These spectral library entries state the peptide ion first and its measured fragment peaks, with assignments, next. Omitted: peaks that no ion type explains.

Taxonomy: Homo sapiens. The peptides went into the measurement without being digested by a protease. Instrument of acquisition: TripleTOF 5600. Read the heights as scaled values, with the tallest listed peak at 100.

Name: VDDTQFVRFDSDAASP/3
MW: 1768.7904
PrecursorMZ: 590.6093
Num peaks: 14
116.070 100 y1
203.102 60 y2
256.128 14 y3-H2O
805.386 22 b7
961.485 13 b8
1206.567 13 b10-NH3
1211.577 19 y11
1223.571 16 b10
1397.647 13 a12
1425.638 24 b12
1496.683 34 b13
1538.706 22 y14-NH3
1567.738 34 b14
1654.744 77 b15
Reliability: 0.99

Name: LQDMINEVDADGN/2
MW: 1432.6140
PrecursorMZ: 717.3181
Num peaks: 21
133.060 35 y1
173.057 30 y2-NH3
340.145 20 b3-NH3
357.172 100 b3
359.113 15 y4-NH3
401.164 23 int(VDAD)
456.245 17 int(INEV)
488.218 59 b4
491.164 41 y5
572.234 40 y6-H2O
590.243 49 y6
715.354 26 b6
827.347 20 b7-NH3
833.328 60 y8
844.384 34 b7
925.449 21 b8-H2O
943.464 28 b8
1058.494 36 b9
1112.513 15 b10-NH3
1129.517 15 b10
1301.579 16 b12
Reliability: 0.99

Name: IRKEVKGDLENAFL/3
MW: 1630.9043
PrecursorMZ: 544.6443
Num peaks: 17
120.083 76 immonium F
253.166 6 b2-NH3
279.173 23 y2
527.331 9 b4
641.859 19 b11^2
668.876 6 b12-NH3^2
677.386 100 b12^2
742.397 13 b13-NH3^2
750.915 32 b13^2
754.482 12 b6
926.543 9 b8
1168.676 5 b10
1265.710 14 b11-NH3
1282.730 37 b11
1353.742 96 b12
1483.808 9 b13-NH3
1500.803 82 b13
Reliability: 0.99